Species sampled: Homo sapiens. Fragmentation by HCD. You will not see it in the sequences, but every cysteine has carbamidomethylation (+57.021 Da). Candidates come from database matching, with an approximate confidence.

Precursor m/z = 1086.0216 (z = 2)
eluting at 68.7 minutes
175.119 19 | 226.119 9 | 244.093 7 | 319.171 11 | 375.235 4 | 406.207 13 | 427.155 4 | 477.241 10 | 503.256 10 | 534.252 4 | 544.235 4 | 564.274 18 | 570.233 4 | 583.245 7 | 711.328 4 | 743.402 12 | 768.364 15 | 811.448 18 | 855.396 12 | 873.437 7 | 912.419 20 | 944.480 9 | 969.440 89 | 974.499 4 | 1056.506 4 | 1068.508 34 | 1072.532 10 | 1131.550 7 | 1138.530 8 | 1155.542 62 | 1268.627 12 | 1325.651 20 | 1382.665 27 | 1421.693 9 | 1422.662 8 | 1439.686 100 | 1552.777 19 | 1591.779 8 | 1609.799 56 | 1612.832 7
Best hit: SSSSGGVGLGGGLSVGGSGFSASSGR
Est. probability: 99%
PTMs: none
Chemical formula: C87H143N29O36
Share of listed intensity explained: 81%
Neutral mass: 2170.029 Da
Peak assignments: y1 175.119, y3 319.171, y4 406.207, y5 477.241, y6 564.274, y8 768.364, y9 855.396, y10 912.419, y11 969.440, y12 1068.508, y13 1155.542, y14 1268.627, y15 1325.651, y16 1382.665, y17 1439.686, y18 1552.777, y19 1609.799, y17-H2O 1421.693, y17-NH3 1422.662, y19-H2O 1591.779, b3-H2O 244.093, b7-H2O 544.235